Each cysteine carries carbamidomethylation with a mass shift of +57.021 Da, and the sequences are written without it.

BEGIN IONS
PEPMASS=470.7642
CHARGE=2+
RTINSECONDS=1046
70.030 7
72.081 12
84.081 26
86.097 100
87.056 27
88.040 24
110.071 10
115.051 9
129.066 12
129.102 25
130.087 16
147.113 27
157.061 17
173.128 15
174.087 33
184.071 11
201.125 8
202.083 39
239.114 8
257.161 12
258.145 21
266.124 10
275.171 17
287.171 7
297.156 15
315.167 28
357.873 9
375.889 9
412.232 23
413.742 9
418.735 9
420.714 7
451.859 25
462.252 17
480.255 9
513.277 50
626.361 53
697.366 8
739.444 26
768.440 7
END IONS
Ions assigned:
mz,ion
147.113,y1
275.171,y2
412.232,y3
513.277,y4
626.361,y5
739.444,y6
413.742,y7^2+
202.083,b2
315.167,b3
129.102,y1-H2O
130.087,y1-NH3
257.161,y2-H2O
258.145,y2-NH3
184.071,b2-H2O
297.156,b3-H2O
87.056,a1
174.087,a2
287.171,a3
462.252,parent-NH3^2+
173.128,int. SL-CO
201.125,int. SL
239.114,int. TH
266.124,int. HQ
480.255,int. LTHQ
84.081,Imm-K-NH3
86.097,Imm-L/I
110.071,Imm-H
Peptide candidates:
#1 NSLLTHQK [0.99]
Modifications: none | Calculated monoisotopic mass: 939.5138 Da | Mass error: +0.1 ppm | Matched intensity: 81% | From protein: Peptidoglycan glycosyltransferase (Penicillin-binding proteins 1A and 1B) (BATR1942_09020, A0ABN3ZBA4) | Location: 161-168 | Species: Bacillus atrophaeus | Neutral mass: 939.514 Da

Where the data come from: organism=Bacillus atrophaeus ATCC 9372. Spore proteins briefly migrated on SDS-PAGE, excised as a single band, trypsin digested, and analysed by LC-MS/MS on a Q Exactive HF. Conditions of this sample: strain: ATCC 9372; material: spores; extract: SDS-PAGE single band, trypsin digest. The digestion used trypsin. Instrument used: Q Exactive HF.